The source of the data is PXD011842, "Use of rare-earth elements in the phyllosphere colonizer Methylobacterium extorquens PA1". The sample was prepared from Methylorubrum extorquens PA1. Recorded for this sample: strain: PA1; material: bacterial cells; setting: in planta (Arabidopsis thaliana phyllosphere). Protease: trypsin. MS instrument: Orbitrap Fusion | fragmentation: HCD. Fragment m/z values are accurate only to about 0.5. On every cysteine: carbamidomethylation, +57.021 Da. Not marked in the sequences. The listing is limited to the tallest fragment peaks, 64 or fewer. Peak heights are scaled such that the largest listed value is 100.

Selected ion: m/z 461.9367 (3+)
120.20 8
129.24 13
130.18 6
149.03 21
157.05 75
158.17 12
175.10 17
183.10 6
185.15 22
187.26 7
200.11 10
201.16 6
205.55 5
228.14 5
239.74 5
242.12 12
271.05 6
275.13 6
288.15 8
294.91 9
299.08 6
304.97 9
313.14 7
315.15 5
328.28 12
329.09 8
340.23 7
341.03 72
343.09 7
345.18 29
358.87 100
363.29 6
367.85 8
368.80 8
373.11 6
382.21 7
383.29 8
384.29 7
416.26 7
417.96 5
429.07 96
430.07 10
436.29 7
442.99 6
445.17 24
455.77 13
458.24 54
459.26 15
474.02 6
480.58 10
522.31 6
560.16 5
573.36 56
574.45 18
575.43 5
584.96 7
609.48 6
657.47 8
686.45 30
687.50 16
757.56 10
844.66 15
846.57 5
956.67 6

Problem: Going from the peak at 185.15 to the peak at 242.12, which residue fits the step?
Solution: Delta = 56.97; match: glycine (G) (residue mass 57.02).

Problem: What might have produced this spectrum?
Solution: AIGVAQSALDIGLR, secure

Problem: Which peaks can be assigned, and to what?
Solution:
- 157.05: a2 or y1-H2O
- 341.03: b8-H2O++ or b4
- 573.36: y5
- 458.24: y4
- 686.45: y6
- 345.18: y3
- 185.15: b2
- 574.45: y5 13C
- 175.10: y1
- 687.50: y6 13C
- 459.26: y4 13C
- 242.12: b3
- 328.28: y3-NH3
- 757.56: y7
- 288.15: y2

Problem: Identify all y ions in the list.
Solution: y1, y2, y3, y4, y5, y6 and y7.

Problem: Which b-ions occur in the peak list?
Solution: b2 and b3.

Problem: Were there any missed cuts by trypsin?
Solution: No, none.

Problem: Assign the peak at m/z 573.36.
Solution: m/z 573.36 = y5; the last 5 residues (DIGLR), charge 1+.